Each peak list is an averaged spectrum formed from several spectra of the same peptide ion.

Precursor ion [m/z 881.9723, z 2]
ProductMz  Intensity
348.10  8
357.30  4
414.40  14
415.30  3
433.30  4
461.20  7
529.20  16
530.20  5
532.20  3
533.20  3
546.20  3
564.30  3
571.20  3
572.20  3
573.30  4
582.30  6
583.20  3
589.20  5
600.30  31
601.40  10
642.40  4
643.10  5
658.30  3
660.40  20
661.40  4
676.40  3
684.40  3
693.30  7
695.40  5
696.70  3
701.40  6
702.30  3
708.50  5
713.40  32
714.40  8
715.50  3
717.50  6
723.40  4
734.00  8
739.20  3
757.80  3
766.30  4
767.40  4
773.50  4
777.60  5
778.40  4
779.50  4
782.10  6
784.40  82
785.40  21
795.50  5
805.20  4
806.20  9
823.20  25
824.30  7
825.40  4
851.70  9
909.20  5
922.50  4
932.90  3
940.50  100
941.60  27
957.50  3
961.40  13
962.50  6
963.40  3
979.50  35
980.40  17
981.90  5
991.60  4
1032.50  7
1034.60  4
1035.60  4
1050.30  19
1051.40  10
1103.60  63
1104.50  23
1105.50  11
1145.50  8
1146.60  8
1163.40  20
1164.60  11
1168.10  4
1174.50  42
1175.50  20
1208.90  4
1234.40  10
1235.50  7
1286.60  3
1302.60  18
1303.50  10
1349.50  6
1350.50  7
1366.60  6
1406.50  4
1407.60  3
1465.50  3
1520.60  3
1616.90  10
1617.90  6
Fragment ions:
y3+	357.30
y4+	414.40
y5+	529.20
y6+	600.30
y7+	713.40
y8+	784.40
y10+	940.50
y11+	1103.60
y12+	1174.50
y13+	1302.60
b3+	348.10
b4+	461.20
b5+	589.20
b6+	660.40
b7+	823.20
b9+	979.50
b10+	1050.30
b11+	1163.40
b12+	1234.40
b13+	1349.50
b14+	1406.50
b16+	1616.90
y6-H2O+	582.30
y7-H2O+	695.40
y8-H2O+	766.30
y8-NH3+	767.40
y10-H2O+	922.50
b5-H2O+	571.20
b6-H2O+	642.40
b7-H2O+	805.20
b7-NH3+	806.20
b9-H2O+	961.40
b10-H2O+	1032.50
b11-H2O+	1145.50
a7+	795.50
y4+ iso1	415.30
y5+ iso1	530.20
y6+ iso1	601.40
b6+ iso1	661.40
y7+ iso1	714.40
y8+ iso1	785.40
b7+ iso1	824.30
y10+ iso1	941.60
b9+ iso1	980.40
b10+ iso1	1051.40
y11+ iso1	1104.50
b11+ iso1	1164.60
y12+ iso1	1175.50
b12+ iso1	1235.50
y13+ iso1	1303.50
b14+ iso1	1407.60
b16+ iso1	1617.90
Best match: AEFLQAYGVAIADGPLK (confident)
Mods: none | Intensity explained: 80% | Bond coverage: 12 of 16 | Source protein: Thiol peroxidase (tpx, P0A862) | Location: 112-128 | Protein's organism: Escherichia coli | Order taken from the database: A1-F3, G8-V9, P15-L16

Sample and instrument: Sample species: Escherichia coli. Peptide fragmentation: CID. Fragment m/z values are accurate only to about 0.5.